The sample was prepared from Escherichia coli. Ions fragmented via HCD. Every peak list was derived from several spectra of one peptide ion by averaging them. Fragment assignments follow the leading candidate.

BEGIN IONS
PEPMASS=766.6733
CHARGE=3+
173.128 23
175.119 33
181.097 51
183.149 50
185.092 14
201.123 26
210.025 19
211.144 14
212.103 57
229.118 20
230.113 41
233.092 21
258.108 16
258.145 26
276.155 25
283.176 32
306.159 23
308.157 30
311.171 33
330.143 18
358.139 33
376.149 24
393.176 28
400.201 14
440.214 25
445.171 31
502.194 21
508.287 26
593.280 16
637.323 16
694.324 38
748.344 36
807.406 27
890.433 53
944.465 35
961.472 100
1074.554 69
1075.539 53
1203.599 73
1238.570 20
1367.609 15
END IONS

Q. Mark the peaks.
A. {"185.092": "a(2)", "258.108": "internal GAE", "258.145": "y(2)-H2O", "276.155": "y(2)", "358.139": "b(3)-H2O", "376.149": "b(3)", "593.280": "y(5)", "694.324": "y(6)", "748.344": "y(13)^2", "807.406": "y(7)", "944.465": "y(8)", "1238.570": "y(10)", "1367.609": "y(11)"}

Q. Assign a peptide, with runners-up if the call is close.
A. Q(-17.03)TYC(+57.02)GPIGAEYMHITSTEEK
Estimated confidence: 0.99

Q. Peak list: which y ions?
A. y2, y5, y6, y7, y8, y10, y11 and y13.